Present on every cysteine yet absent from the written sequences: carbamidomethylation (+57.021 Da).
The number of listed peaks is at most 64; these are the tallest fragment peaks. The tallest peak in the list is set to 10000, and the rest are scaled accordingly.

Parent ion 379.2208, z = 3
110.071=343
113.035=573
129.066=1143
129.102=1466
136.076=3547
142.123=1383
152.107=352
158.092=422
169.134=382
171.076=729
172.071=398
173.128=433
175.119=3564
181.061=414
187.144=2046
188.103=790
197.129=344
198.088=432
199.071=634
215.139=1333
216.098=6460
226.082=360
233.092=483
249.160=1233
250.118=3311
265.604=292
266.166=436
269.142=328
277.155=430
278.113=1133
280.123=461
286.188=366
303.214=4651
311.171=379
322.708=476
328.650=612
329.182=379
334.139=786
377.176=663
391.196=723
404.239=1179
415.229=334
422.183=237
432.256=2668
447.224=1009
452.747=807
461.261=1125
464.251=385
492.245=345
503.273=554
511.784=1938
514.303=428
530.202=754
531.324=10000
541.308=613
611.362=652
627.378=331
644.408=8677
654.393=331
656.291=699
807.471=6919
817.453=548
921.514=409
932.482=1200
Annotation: 136.076 -> imm(Y), 158.092 -> y1-NH3+, 175.119 -> y1+, 187.144 -> a2+, 188.103 -> TN-CO internal, 197.129 -> b2-H2O+, 198.088 -> TN-H2O internal, 215.139 -> b2+, 216.098 -> TN internal, 249.160 -> YI-CO internal, 250.118 -> NY-CO internal, 266.166 -> y4++, 277.155 -> YI internal, 278.113 -> NY internal, 286.188 -> y2-NH3+, 303.214 -> y2+, 311.171 -> b3-H2O+, 322.708 -> y5++, 329.182 -> b3+, 391.196 -> NYI internal, 404.239 -> y6++, 415.229 -> y3-NH3+, 432.256 -> y3+, 452.747 -> y7-NH3++, 461.261 -> y7++, 464.251 -> a4+, 492.245 -> b4+, 503.273 -> y8-NH3++, 511.784 -> y8++, 514.303 -> y4-NH3+, 531.324 -> y4+, 627.378 -> y5-NH3+, 644.408 -> y5+, 807.471 -> y6+, 921.514 -> y7+
Leading candidate: ITNYIVEKR, probability 99%
Precursor error: +0.8 ppm | Intensity explained: 79% | Backbone bonds with an ion: 8 of 8 | Observed mass: 1134.641 Da | Order not fixed by the main ion series: none

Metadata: The biological source of the sample is Homo sapiens. Sample details: material: right atrium biopsy; clinical group: mitral valve regurgitation; fraction: 7. Enzyme: trypsin. Which instrument and fragmentation? Q Exactive and HCD.